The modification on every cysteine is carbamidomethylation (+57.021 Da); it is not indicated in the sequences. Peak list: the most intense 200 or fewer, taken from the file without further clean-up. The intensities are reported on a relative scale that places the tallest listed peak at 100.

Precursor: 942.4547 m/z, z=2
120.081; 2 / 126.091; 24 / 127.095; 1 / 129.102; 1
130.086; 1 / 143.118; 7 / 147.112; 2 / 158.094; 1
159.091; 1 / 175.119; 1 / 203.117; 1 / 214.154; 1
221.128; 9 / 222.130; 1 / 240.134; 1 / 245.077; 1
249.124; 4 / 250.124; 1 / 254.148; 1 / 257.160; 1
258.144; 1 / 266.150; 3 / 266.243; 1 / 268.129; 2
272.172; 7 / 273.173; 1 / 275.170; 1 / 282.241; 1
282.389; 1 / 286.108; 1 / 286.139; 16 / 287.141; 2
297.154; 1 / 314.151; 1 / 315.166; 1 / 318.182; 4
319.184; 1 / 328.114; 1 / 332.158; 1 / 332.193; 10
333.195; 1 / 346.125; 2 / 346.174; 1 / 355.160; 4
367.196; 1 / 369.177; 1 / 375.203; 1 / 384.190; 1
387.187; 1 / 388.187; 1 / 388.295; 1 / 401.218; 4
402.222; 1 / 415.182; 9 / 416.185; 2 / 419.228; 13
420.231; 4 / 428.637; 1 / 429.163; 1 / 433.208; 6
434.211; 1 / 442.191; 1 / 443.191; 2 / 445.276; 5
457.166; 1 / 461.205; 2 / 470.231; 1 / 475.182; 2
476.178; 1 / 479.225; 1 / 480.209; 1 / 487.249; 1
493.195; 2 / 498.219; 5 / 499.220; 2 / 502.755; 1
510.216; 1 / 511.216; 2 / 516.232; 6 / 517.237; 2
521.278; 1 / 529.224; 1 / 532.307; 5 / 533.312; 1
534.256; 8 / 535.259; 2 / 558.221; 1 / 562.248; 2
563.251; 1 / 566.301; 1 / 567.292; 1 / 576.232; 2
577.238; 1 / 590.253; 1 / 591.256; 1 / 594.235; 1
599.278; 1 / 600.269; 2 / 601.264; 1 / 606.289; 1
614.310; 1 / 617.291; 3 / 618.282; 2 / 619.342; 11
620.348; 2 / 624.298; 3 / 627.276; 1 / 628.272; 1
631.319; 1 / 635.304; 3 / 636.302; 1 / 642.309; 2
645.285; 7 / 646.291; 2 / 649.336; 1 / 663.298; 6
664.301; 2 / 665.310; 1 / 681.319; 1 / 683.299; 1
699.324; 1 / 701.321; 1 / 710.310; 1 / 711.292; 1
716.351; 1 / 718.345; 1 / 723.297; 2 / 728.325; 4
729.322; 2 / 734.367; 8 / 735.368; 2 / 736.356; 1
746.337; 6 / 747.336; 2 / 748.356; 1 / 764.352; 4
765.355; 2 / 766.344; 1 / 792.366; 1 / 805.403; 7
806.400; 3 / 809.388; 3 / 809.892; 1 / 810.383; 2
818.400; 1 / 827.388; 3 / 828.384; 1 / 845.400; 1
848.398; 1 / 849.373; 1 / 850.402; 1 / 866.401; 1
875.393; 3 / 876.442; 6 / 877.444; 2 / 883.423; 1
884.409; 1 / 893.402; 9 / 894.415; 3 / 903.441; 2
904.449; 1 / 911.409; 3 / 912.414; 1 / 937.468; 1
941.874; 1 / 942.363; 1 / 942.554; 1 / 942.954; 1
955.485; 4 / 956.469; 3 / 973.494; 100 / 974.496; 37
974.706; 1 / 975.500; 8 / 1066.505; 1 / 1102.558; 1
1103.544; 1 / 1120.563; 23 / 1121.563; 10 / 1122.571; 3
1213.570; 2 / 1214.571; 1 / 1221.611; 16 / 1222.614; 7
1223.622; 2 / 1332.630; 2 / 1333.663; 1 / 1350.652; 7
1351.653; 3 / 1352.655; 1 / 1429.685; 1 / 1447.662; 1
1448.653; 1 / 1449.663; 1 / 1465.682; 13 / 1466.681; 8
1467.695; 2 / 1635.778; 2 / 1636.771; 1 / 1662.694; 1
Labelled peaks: 120.081 = immonium F, 129.102 = y1-18, 130.086 = y1-17, 147.112 = y1, 221.128 = TF-28 internal, 222.130 = TF-28 internal+i, 240.134 = PAA internal, 245.077 = DE internal, 249.124 = TF internal, 257.160 = y2-18, 258.144 = y2-17, 275.170 = y2, 315.166 = y3-17, 328.114 = DET-18 internal, 332.193 = y3, 333.195 = y3+i, 346.125 = DET internal, 346.174 = TFP internal, 355.160 = PAAD internal, 401.218 = b3-18, 402.222 = b3-18+i, 419.228 = b3, 420.231 = b3+i, 442.191 = PAADS internal, 445.276 = y4, 487.249 = y10^2, 493.195 = DETF internal, 529.224 = PAADSS internal, 532.307 = y5, 533.312 = y5+i, 534.256 = b4, 535.259 = b4+i, 619.342 = y6, 620.348 = y6+i, 635.304 = a5, 636.302 = a5+i, 645.285 = b5-18, 646.291 = b5-18+i, 663.298 = b5, 664.301 = b5+i, 665.310 = b5+2i, 716.351 = y7-18, 734.367 = y7, 735.368 = y7+i, 736.356 = a6, 746.337 = b6-18, 747.336 = b6-18+i, 764.352 = b6, 765.355 = b6+i, 805.403 = y8, 806.400 = y8+i, 876.442 = y9, 877.444 = y9+i, 883.423 = a7, 893.402 = b7-18, 911.409 = b7, 912.414 = b7+i, 955.485 = y10-18, 956.469 = y10-17, 973.494 = y10, 974.496 = y10+i, 975.500 = y10+2i, 1102.558 = y11-18, 1103.544 = y11-17, 1120.563 = y11, 1121.563 = y11+i, 1122.571 = y11+2i, 1221.611 = y12, 1222.614 = y12+i, 1223.622 = y12+2i, 1350.652 = y13, 1351.653 = y13+i, 1352.655 = y13+2i, 1447.662 = y14-18, 1448.653 = y14-18+i, 1449.663 = y14-18+2i, 1465.682 = y14, 1466.681 = y14+i, 1467.695 = y14+2i
Proposed peptide: (+42.01)-TFKDETFPAADSSIGQK
Conf.: 60%
Close rivals: TFK(+42.01)DETFPAADSSIGQK (prob. 40%)
Protein: Calpain-13 (CAPN13, Q6MZZ7)
Measured neutral mass: 1882.895 Da

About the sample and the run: The sample under study is from Homo sapiens. Enzyme: trypsin. Fragmentation was carried out by HCD.